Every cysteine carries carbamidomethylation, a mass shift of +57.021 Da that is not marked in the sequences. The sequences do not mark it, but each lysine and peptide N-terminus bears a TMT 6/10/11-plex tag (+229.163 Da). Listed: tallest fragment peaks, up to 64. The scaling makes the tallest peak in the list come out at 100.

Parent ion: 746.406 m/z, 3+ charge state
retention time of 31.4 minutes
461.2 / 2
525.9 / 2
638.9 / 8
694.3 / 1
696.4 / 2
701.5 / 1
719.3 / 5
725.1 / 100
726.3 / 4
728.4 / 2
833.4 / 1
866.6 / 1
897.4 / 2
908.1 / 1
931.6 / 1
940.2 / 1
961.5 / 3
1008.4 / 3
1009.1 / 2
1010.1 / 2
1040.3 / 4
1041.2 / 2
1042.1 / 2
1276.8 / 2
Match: EM[Oxidation]ANAAQPEESTKK, probability 0.90
Elemental formula: C86[13C]12H164N21[15N]3O32S
Share of listed intensity explained: 10%
Bonds covered: 2 of 13
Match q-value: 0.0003
Protein match: Zinc finger CCCH domain-containing protein 8 (ZC3H8, Q8N5P1)
Location: 102-115
Protein's organism: Homo sapiens
Fragment matches:
y7++: 638.9
b7: 961.5
y4++: 461.2
y7: 1276.8

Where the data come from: The sample derives from Homo sapiens. Sample conditions: fraction: 18. The sample was digested using trypsin. Acquired on Orbitrap Fusion Lumos with CID. Fragments were measured at unit resolution, so match them within 0.5 m/z.